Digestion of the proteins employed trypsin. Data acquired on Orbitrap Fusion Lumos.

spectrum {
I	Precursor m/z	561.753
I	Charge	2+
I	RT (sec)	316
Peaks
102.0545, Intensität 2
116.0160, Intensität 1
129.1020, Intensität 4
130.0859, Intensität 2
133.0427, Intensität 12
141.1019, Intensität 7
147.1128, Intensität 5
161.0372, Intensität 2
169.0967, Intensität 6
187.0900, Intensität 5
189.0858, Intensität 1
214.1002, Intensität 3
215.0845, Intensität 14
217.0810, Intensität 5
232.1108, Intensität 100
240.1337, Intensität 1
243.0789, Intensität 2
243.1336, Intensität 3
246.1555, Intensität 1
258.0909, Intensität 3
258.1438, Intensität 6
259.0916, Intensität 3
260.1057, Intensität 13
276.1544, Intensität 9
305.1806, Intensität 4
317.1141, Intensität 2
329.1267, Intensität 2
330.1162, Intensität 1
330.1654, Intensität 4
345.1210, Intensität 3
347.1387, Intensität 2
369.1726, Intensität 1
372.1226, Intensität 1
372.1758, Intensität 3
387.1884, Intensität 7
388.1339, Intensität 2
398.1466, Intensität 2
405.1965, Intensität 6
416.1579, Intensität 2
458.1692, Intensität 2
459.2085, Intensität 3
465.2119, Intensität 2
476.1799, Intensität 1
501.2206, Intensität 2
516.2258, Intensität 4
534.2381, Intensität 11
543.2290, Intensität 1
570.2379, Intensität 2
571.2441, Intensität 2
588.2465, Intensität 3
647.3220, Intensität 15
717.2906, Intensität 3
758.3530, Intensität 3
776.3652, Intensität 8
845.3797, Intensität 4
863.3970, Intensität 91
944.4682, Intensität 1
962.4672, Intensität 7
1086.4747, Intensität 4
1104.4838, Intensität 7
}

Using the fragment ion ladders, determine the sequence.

Neutral precursor mass: 1121.491 Da, from m/z 561.753 at charge 2+.

y ladder (C-terminus first), start = water + proton (19.018):
y1 147.1128: +128.0950 = K
y2 276.1544: +129.0416 = E
y3 405.1965: +129.0421 = E
y4 534.2381: +129.0416 = E
y5 647.3220: +113.0839 = L/I
y6 776.3652: +129.0432 = E
y7 863.3970: +87.0318 = S
y8 962.4672: +99.0702 = V
From the last y ion to the whole peptide (MH+): 160.03 = C(+57.02)

Here is the b series, read from the N-terminus and starting from a proton (1.007):
b2 260.1057: +259.0984 = a gap that may be C(+57.02) + V, or M + Q (this step gives no order)
b3 347.1387: +87.0330 = S
b4 476.1799: +129.0412 = E

C(+57.02)VSELEEEK is the matched peptide, and its calculated mass is 1121.491 Da. Caveat: nothing in these steps tells L from I.

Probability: 99%
Fragment assignments:
  102.0545 E immonium
  129.1020 y1-H2O
  130.0859 y1-NH3
  133.0427 a1
  147.1128 y1
  189.0858 SE-CO internal
  217.0810 SE internal
  232.1108 a2
  243.1336 EL internal
  258.1438 y2-H2O
  259.0916 EE internal
  260.1057 b2
  276.1544 y2
  329.1267 b3-H2O
  330.1654 SEL internal
  347.1387 b3
  372.1758 ELE internal
  387.1884 y3-H2O
  388.1339 EEE internal
  405.1965 y3
  458.1692 b4-H2O
  459.2085 SELE internal
  476.1799 b4
  501.2206 ELEE internal
  516.2258 y4-H2O
  534.2381 y4
  647.3220 y5
  758.3530 y6-H2O
  776.3652 y6
  845.3797 y7-H2O
  863.3970 y7
  962.4672 y8